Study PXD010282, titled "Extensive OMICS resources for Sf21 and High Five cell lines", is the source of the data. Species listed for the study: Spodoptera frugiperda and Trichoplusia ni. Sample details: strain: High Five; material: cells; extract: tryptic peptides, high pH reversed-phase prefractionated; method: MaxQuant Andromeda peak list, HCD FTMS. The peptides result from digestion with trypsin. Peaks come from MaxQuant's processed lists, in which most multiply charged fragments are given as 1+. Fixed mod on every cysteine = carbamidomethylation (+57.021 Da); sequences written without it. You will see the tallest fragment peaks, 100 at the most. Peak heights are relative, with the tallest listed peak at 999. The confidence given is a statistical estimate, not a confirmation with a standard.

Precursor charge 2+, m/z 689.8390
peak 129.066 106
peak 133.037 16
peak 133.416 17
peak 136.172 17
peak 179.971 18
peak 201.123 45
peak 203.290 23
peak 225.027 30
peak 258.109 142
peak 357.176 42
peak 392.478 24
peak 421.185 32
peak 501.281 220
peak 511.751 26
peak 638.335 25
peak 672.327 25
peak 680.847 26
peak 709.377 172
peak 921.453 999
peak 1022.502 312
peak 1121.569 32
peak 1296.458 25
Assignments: [(501.281, "y5"), (638.335, "y6 +H"), (709.377, "y7 +A"), (921.453, "y9 +PD"), (1022.502, "y10 +T"), (511.751, "y10^2"), (1121.569, "y11 +V"), (129.066, "b2 +GA"), (258.109, "b3 +E"), (357.176, "b4 +V"), (201.123, "internal-VT"), (421.185, "internal-PDAH")]
Peptide candidates:
#1 GAEVTPDAHPATGR, 99%
Modified residues: none; Calculated monoisotopic mass: 1377.6637 Da; Precursor error: -0.2 ppm; Bonds covered: 7 of 13; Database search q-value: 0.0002; Protein: Unc-112-related protein-like (LOC113498775, A0A7E5W284); Position in protein: 450-463; Organism: Trichoplusia ni; Measured neutral mass: 1377.663 Da